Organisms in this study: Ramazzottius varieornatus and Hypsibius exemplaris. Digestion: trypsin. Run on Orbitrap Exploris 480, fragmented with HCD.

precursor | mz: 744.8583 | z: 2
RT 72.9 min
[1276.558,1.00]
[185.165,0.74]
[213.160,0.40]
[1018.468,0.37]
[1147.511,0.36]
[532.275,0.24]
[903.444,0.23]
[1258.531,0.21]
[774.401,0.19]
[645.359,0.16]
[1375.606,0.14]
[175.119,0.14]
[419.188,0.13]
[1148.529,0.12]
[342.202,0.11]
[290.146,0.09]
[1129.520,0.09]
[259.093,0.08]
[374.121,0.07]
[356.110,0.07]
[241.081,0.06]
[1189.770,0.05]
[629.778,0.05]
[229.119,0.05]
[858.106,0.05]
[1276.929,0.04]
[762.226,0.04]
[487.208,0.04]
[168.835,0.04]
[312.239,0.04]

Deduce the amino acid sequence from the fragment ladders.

Charge 2+ and m/z 744.8583 put the neutral mass of the precursor at 1487.702 Da.

y series (read from the C-terminus; start 19.018, water plus a proton):
y1 175.119: +156.101 = R
y2 290.146: +115.027 = D
y3 419.188: +129.042 = E
y4 532.275: +113.087 = L/I
y5 645.359: +113.084 = L/I
y6 774.401: +129.042 = E
y7 903.444: +129.043 = E
y8 1018.468: +115.024 = D
y9 1147.511: +129.043 = E
y10 1276.558: +129.047 = E
Remaining mass between the last y ion and MH+: 212.15 = a gap that fits L/I + V (order open)

For the b series, read from the N-terminus and start from a proton (1.007):
b2 213.160: +212.153 = a gap that fits L/I + V (order open)
b3 342.202: +129.042 = E

That gives <212.153>EEDEELLEDR; these steps do not settle the rest. Read L as L or I.

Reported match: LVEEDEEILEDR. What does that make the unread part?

212.153 Da is LV, whose residues add up to 212.152.
Calculated mass 1487.699 Da; observed 1487.702 Da.

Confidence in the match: 0.99
Fragment ions: 175.119: y1, 185.165: a2, 213.160: b2, 229.119: int. VE, 241.081: int. EE-18, 259.093: int. EE, 290.146: y2, 342.202: b3, 356.110: int. EED-18, 374.121: int. EED, 419.188: y3, 532.275: y4, 629.778: y10-18^2, 645.359: y5, 774.401: y6, 903.444: y7, 1018.468: y8, 1147.511: y9, 1276.558: y10